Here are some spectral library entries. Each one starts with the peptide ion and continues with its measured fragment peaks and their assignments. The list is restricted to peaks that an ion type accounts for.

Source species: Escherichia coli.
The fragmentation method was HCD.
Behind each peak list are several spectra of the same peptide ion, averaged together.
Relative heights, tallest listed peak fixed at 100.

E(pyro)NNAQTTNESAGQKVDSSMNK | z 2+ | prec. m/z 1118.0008
208.071[8%] "b2-H2O"
226.082[6%] "b2"
230.113[6%] "int. QT"
244.129[10%] "y2-NH3"
261.156[31%] "y2"
312.132[6%] "a3"
323.099[11%] "b3-NH3"
340.125[100%] "b3"
383.167[29%] "a4"
392.196[11%] "y3"
394.136[9%] "b4-NH3"
411.162[95%] "b4"
428.188[16%] "int. NNAQ"
479.228[18%] "y4"
522.194[19%] "b5-NH3"
539.220[20%] "b5"
566.260[44%] "y5"
622.258[11%] "b6-H2O"
623.248[15%] "b6-NH3"
640.268[33%] "b6"
681.286[38%] "y6"
723.306[14%] "b7-H2O"
780.354[28%] "y7"
848.894[9%] "y16++"
904.416[10%] "y17-NH3++"
908.451[20%] "y8"
984.402[17%] "b9"
1076.512[6%] "y10-NH3"
1093.531[30%] "y10"
1109.493[27%] "p-NH3++"
1164.565[17%] "y11"
1251.602[33%] "y12"
1380.644[13%] "y13"
1381.641[16%] "y13 M+1"
1494.688[22%] "y14"
1495.682[23%] "y14 M+1"
1554.719[9%] "b15"
1578.708[7%] "y15-NH3"
1595.739[21%] "y15"
1596.733[26%] "y15 M+1"
1669.741[12%] "b16"
1670.743[17%] "b16 M+1"
1678.774[7%] "y16-H2O"
1679.767[9%] "y16-NH3"
1696.778[20%] "y16"
1697.784[37%] "y16 M+1"
Confidence: 99%